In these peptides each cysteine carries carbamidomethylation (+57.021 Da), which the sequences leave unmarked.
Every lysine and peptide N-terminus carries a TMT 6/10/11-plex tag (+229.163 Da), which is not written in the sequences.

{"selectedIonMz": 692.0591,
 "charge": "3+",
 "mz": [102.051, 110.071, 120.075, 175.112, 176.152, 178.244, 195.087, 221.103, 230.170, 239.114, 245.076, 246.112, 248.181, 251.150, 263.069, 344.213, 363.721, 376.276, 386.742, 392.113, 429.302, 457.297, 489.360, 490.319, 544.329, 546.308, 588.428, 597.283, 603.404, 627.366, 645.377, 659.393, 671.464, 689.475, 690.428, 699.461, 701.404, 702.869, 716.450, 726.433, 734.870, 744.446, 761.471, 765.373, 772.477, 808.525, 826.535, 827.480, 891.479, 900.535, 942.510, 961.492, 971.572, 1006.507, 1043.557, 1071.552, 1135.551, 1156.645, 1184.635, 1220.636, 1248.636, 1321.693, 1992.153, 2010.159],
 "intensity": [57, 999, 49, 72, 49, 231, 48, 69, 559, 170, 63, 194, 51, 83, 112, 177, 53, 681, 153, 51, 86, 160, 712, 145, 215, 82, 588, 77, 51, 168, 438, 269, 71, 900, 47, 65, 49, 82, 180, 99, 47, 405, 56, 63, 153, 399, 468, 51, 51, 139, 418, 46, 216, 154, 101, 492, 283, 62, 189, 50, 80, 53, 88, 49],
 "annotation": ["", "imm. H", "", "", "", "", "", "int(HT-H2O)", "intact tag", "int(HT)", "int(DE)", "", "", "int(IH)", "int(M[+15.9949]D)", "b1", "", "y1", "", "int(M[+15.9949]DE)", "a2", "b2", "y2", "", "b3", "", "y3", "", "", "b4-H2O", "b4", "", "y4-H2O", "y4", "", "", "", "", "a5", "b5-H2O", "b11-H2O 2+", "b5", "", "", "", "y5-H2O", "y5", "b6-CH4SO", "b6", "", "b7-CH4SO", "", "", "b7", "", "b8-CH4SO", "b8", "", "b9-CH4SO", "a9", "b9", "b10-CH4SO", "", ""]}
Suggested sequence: NLSTVM[+15.9949]DEIHTVLK
Confidence: 0.99
Lower-ranked matches: none
Modifications: oxidation on M6
Precursor mass error: +0.4 ppm
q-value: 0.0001
Protein match: Cell division cycle and apoptosis regulator protein 1 (CCAR1, Q8IX12)
Taxon: Homo sapiens
Observed mass: 2073.155 Da

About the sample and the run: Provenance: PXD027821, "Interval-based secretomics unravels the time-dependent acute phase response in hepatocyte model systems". Species sampled: Homo sapiens. Conditions of this sample: material: secretome (cell culture supernatant). The digesting enzyme was trypsin. Measurements were performed with Q Exactive as the instrument.